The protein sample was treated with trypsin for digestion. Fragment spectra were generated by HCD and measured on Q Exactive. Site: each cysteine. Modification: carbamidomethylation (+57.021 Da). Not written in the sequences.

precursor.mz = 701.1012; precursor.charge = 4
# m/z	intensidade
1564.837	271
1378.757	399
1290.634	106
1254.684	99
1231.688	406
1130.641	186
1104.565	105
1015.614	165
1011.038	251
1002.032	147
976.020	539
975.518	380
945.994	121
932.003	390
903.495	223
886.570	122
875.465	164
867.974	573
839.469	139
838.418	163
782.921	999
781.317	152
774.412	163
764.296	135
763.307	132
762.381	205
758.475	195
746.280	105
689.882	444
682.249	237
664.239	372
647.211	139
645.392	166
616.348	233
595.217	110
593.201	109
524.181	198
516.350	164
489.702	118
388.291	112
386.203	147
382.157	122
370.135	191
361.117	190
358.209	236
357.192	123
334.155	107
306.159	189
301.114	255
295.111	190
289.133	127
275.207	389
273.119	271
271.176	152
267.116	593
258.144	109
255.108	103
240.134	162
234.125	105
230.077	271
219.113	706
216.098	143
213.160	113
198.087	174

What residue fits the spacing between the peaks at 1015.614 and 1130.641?
Between the peaks lies a gap of 115.027, matching aspartate (D), for which the residue mass is 115.027.

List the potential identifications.
YMNDASVASGAGIWFTDEKLEQIKK (prob. 99%)

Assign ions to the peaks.
y12²⁺ (782.921); a2 (267.116); y14²⁺ (867.974); y17²⁺ isotope (976.020); y11²⁺ (689.882); y10 (1231.688); y11 (1378.757); y16²⁺ (932.003); y2 (275.207); y17²⁺ (975.518); b6-H2O (664.239); int SGAG (273.119); int ND (230.077); y12 (1564.837); int NDA (301.114); y18²⁺ (1011.038); b6 (682.249); y10²⁺ (616.348); y15²⁺ (903.495); b4 (524.181); y6 (758.475); int MND (361.117); b2 (295.111); int WF-CO (306.159); y9 (1130.641); int ASG-H2O (198.087); y5 (645.392); y8 (1015.614); y4 (516.350); y12-NH3²⁺ (774.412); int EK-H2O (240.134); b7 (781.317); y18-H2O²⁺ (1002.032); int ASG (216.098); y13²⁺ (839.469); b7-NH3 (764.296); b7-H2O (763.307); int GIW (357.192); y7 (886.570); y3 (388.291); b5 (595.217); int EK (258.144); int WF (334.155)

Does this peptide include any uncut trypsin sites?
2, namely after K19 and K24.